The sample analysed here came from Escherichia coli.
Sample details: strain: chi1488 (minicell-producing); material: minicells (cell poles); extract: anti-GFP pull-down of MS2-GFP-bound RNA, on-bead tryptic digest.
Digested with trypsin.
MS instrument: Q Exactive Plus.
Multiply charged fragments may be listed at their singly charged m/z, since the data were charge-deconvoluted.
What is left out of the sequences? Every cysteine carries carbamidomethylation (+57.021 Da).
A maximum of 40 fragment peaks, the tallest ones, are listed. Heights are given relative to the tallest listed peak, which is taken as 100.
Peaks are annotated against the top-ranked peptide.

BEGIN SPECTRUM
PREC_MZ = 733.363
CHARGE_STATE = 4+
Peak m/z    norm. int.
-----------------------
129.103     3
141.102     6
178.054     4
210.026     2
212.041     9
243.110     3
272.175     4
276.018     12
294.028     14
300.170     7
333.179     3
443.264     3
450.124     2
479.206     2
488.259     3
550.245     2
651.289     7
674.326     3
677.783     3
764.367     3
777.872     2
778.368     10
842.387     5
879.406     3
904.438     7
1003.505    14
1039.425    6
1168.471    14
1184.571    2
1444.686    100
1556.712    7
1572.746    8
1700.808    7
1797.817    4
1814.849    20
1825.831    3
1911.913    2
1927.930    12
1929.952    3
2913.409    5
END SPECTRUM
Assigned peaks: 333.18 -> y(3)+, 1184.57 -> y(10)+, 674.33 -> y(11)++, 1444.69 -> y(12)+, 1572.75 -> y(13)+, 1700.81 -> y(14)+, 1814.85 -> y(15)+, 1927.93 -> y(16)+, 443.26 -> b(5)+, 904.44 -> b(10)+, 1003.51 -> b(11)+, 129.10 -> y(1)-H2O+, 777.87 -> y(13)-H2O++, 778.37 -> y(13)-NH3++, 842.39 -> y(14)-NH3++, 1797.82 -> y(15)-NH3+, 243.11 -> internal-NQ
Peptide matches:
1) GKGTVSTESGVLNQQPYGFNTRFEGEK - fairly high
Bonds covered: 10 of 26
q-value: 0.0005
Species: Escherichia coli